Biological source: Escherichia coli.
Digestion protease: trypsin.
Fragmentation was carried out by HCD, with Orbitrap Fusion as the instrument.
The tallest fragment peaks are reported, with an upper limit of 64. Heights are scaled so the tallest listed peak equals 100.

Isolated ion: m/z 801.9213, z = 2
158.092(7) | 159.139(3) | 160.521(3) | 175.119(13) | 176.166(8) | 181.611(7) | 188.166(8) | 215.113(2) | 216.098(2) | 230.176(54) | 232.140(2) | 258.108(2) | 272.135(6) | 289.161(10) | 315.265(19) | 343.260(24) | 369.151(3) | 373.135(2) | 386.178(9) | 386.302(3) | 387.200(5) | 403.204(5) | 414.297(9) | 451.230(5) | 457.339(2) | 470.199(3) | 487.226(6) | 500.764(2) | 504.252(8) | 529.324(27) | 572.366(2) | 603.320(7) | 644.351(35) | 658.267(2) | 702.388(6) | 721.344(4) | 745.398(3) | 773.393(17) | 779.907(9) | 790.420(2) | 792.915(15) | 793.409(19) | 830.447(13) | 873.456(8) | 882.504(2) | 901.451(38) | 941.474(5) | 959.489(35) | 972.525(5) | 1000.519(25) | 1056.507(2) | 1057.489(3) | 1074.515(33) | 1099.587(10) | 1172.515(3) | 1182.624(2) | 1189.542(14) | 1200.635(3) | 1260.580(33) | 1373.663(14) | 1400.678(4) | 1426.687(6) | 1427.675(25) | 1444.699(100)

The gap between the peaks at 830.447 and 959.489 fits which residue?
For a gap of 129.042, the match is glutamate (E), with residue mass 129.043.

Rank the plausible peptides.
{"[+229.1629]-LADDEQVVTNGGR": 0.99}

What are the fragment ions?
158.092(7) y1-NH3 | 159.139(3) ? | 160.521(3) ? | 175.119(13) y1 | 176.166(8) ? | 181.611(7) ? | 188.166(8) ? | 215.113(2) y2-NH3 | 216.098(2) int(TN) | 230.176(54) ? | 232.140(2) y2 | 258.108(2) int(EQ) | 272.135(6) y3-NH3 | 289.161(10) y3 | 315.265(19) ? | 343.260(24) ? | 369.151(3) ? | 373.135(2) int(DEQ) | 386.178(9) y4-NH3 | 386.302(3) ? | 387.200(5) ? | 403.204(5) y4 | 414.297(9) ? | 451.230(5) ? | 457.339(2) ? | 470.199(3) ? | 487.226(6) y5-NH3 | 500.764(2) ? | 504.252(8) y5 | 529.324(27) ? | 572.366(2) ? | 603.320(7) y6 | 644.351(35) b4 | 658.267(2) ? | 702.388(6) y7 | 721.344(4) ? | 745.398(3) ? | 773.393(17) b5 | 779.907(9) ? | 790.420(2) ? | 792.915(15) parent-H2O++ | 793.409(19) parent-NH3++ | 830.447(13) y8 | 873.456(8) a6 | 882.504(2) ? | 901.451(38) b6 | 941.474(5) y9-H2O | 959.489(35) y9 | 972.525(5) a7 | 1000.519(25) b7 | 1056.507(2) y10-H2O | 1057.489(3) y10-NH3 | 1074.515(33) y10 | 1099.587(10) b8 | 1172.515(3) y11-NH3 | 1182.624(2) b9-H2O | 1189.542(14) y11 | 1200.635(3) b9 | 1260.580(33) y12 | 1373.663(14) ? | 1400.678(4) ? | 1426.687(6) ? | 1427.675(25) ? | 1444.699(100) ?

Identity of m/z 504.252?
The peak at m/z 504.252 is assigned to y5, which represents the last 5 residues (TNGGR), charge 1+.

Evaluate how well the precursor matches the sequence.
The calculated value is m/z 801.9179, and the resulting error is +4.3 ppm.

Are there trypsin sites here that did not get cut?
Zero missed sites.

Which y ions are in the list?
y1, y2, y3, y4, y5, y6, y7, y8, y9, y10, y11 and y12.